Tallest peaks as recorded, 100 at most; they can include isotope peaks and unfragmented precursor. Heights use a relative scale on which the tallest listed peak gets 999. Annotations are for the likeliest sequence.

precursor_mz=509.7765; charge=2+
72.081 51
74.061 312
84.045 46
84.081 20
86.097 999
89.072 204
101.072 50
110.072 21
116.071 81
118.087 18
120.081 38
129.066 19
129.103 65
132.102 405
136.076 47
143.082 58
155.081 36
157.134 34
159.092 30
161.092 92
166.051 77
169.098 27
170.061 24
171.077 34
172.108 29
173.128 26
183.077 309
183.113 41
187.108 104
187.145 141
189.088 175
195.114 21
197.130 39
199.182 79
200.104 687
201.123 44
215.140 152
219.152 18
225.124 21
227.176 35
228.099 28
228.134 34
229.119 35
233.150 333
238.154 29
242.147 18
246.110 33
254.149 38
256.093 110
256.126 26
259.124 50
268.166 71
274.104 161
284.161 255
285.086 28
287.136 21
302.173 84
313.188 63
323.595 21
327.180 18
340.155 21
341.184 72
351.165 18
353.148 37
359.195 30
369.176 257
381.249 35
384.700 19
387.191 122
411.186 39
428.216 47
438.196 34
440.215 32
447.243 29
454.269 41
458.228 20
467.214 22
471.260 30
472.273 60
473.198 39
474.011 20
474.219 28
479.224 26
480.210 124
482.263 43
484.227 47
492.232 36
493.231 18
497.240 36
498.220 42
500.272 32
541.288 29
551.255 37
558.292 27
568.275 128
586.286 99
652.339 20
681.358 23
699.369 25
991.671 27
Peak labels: 132.102 y1+, 233.150 y2+, 200.104 b2+, 313.188 b3+, 428.216 b4+, 586.286 b6+, 699.369 b7+, 215.140 y2-H2O+, 302.173 y3-H2O+, 183.077 b2-NH3+, 411.186 b4-NH3+, 568.275 b6-H2O+, 681.358 b7-H2O+, 172.108 a2+, 558.292 a6+, 161.092 int. ST-CO, 171.077 int. ST-H2O, 173.128 int. LS-CO, 183.113 int. LS-H2O, 189.088 int. ST, 201.123 int. LS, 229.119 int. ID, 256.093 int. DGT-H2O, 274.104 int. DGT, 359.195 int. GTLS, 387.191 int. IDGT, 74.061 imm T, 84.045 imm Q-NH3, 86.097 imm L/I, 101.072 imm Q
Candidate peptides:
1. AQIDGTLSTI, probability 99%
Modifications: none | Elemental formula: C43H75N11O17 | Calculated monoisotopic mass: 1017.5342 Da | Precursor error: +4.1 ppm | Explained intensity: 59% | Bonds covered: 7 of 9 | Observed mass: 1017.538 Da

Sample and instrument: Organism: Homo sapiens. Conditions of this sample: extract: MHC class I immunoprecipitated peptides. The spectra come from peptides that were not subjected to protease digestion. Recorded on orbitrap.